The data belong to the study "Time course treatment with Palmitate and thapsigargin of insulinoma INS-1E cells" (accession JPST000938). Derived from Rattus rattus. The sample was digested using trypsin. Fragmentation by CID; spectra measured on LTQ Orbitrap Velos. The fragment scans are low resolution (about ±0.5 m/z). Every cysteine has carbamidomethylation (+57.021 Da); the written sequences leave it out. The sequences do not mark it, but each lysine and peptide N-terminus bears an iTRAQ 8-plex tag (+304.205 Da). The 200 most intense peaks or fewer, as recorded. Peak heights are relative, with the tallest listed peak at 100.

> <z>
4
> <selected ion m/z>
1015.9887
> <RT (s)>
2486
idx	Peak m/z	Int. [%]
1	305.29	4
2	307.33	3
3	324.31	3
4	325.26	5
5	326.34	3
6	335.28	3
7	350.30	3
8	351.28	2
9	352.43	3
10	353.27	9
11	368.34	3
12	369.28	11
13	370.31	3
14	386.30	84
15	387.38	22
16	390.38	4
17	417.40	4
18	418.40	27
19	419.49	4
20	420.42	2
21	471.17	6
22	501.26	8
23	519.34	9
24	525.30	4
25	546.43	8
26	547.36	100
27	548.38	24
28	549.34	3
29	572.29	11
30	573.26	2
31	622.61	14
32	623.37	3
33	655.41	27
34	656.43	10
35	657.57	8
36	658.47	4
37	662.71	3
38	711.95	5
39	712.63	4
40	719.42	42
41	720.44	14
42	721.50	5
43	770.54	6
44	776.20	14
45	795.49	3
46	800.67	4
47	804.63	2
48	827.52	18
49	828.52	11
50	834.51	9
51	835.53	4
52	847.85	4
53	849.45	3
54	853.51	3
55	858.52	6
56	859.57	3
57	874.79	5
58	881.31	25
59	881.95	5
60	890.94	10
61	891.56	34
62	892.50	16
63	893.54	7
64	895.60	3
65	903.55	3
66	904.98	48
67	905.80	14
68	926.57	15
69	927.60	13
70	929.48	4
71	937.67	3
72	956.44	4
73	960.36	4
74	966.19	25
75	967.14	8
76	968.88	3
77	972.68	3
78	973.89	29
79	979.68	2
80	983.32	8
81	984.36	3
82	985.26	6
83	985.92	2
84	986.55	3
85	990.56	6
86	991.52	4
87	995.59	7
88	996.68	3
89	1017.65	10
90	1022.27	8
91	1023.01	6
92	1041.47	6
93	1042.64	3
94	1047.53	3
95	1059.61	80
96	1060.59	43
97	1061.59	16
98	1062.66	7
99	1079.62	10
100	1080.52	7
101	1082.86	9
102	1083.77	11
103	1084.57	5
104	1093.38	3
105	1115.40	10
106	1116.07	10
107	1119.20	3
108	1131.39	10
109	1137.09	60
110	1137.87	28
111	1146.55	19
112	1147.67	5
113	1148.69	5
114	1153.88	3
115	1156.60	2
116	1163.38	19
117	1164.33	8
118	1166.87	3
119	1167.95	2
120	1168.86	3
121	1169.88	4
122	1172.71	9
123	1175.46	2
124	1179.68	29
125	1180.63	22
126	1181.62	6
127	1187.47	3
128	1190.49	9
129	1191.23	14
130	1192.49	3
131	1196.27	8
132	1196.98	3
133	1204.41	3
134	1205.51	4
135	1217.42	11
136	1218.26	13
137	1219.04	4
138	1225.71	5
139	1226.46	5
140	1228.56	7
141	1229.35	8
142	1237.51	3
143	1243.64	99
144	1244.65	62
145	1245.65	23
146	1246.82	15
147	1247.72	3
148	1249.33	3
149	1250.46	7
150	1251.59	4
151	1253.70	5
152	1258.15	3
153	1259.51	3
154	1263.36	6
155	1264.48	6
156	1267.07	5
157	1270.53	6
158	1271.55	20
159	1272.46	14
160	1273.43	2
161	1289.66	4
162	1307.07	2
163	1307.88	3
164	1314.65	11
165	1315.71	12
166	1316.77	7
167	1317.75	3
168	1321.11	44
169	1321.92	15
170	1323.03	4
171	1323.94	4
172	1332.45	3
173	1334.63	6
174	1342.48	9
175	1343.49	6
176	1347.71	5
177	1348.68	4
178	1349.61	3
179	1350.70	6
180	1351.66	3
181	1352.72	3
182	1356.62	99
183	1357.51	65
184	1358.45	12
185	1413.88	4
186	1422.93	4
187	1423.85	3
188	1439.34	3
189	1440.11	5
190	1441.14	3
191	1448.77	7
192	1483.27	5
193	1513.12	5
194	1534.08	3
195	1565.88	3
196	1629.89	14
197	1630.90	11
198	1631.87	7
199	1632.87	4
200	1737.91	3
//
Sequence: LEPRPPVTEVPYRNQEDSEVAPSCVGDM[Dioxidation]ADNPR
Assignment confidence: likely, 80%
Other candidates: none
Fragment matches: 386.30 y3, 501.26 y4, 572.29 y5, 1350.70 y12, 926.57 y17++, 1190.49 y21++, 418.40 b1, 547.36 b2, 800.67 b4, 1323.94 b9, 1422.93 b10, 1163.38 b17++, 1321.11 b20++, 1356.62 b21++, 966.19 b23+++, 369.28 y3-NH3, 390.38 a1, 519.34 a2, 1271.55 y22++ or b19++, 370.31 y3-NH3 13C, 387.38 y3 13C, 419.49 b1 13C, 548.38 b2 13C, 573.26 y5 13C, 1351.66 y12 13C, 1423.85 b10 13C